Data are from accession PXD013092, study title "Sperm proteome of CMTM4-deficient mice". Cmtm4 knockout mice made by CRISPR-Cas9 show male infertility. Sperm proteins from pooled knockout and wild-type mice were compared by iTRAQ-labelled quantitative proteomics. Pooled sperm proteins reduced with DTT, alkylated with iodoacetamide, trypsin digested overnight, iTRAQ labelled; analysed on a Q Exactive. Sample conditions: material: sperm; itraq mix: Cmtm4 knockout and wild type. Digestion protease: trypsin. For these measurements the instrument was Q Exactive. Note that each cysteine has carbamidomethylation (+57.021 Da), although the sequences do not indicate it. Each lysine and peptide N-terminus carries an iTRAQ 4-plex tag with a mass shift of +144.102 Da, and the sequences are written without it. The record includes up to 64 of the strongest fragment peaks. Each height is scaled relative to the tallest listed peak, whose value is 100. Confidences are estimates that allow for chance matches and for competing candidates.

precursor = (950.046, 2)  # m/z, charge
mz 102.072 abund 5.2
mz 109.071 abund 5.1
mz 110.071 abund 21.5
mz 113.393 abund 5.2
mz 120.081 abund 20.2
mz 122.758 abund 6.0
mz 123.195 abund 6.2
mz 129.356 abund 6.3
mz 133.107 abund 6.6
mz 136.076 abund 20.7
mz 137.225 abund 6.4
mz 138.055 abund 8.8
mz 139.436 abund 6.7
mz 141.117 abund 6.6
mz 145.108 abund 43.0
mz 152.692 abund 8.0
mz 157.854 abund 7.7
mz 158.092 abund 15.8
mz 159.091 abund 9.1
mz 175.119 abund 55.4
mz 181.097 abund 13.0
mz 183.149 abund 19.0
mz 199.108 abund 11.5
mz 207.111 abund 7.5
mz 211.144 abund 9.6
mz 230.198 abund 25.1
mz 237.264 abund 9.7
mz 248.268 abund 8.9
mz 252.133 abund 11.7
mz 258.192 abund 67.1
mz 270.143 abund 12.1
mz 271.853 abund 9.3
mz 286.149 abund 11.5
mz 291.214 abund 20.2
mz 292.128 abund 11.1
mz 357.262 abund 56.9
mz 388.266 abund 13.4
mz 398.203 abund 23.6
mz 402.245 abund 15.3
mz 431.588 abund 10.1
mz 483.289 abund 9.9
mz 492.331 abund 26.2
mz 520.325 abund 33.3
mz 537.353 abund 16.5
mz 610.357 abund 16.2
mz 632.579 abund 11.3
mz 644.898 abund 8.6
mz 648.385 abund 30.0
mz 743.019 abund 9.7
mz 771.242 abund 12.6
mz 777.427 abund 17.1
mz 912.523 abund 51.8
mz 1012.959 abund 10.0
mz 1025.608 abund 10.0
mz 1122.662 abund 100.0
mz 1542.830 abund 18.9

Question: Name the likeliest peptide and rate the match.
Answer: LVYQEPIPTAQLVQR
Match confidence: firm, 99%

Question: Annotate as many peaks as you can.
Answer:
1122.662,y10
258.192,b1
357.262,b2
175.119,y1
912.523,y8
145.108,tag ion
520.325,b3
648.385,b4
492.331,a3
230.198,a1
398.203,internal PTAQ
136.076,imm(Y)
183.149,internal PI-CO
1542.830,y13
777.427,b5
610.357,internal PTAQLV
158.092,y1-NH3
402.245,y3
181.097,internal PT-H2O
270.143,internal PTA
252.133,internal PTA-H2O
199.108,internal PT
286.149,y2-NH3
292.128,internal YQ
1025.608,y9
211.144,internal PI